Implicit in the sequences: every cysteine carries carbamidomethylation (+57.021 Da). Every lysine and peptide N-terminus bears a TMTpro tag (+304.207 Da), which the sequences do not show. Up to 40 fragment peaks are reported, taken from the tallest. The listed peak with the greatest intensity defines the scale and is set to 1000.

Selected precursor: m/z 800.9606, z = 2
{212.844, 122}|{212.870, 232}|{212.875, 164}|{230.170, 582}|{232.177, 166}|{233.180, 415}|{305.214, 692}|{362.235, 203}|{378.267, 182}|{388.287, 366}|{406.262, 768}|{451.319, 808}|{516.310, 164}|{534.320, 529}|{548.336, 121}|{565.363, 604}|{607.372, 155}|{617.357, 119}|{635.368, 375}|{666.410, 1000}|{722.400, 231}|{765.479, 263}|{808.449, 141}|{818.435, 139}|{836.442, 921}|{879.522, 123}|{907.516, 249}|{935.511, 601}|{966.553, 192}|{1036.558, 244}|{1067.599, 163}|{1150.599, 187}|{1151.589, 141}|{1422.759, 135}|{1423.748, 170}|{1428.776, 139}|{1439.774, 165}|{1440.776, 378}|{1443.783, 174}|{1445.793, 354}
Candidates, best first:
1. TQTSNVTNK	99%
Formula: C55[13C]14H119N15[15N]4O23
Monoisotopic mass: 1599.9077 Da
Intensity explained: 70%
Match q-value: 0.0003
Protein match: RALY RNA binding protein-like (Ralyl, D3ZW44)
Organism: Rattus norvegicus
Marked peaks:
* 305.21 = tag ion
* 378.27 = a1
* 406.26 = b1
* 451.32 = y1
* 516.31 = b2-H2O
* 534.32 = b2
* 548.34 = y2-NH3
* 565.36 = y2
* 607.37 = a3
* 617.36 = b3-H2O
* 635.37 = b3
* 666.41 = y3
* 722.40 = b4
* 765.48 = y4
* 808.45 = a5
* 818.44 = b5-H2O
* 836.44 = b5
* 879.52 = y5
* 907.52 = a6
* 935.51 = b6
* 966.55 = y6
* 1036.56 = b7
* 1067.60 = y7
* 1150.60 = b8

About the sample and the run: Sample origin: Rattus norvegicus. Sample details: material: whole brain. Cleavage enzyme: trypsin. Instrument: Orbitrap Fusion, HCD.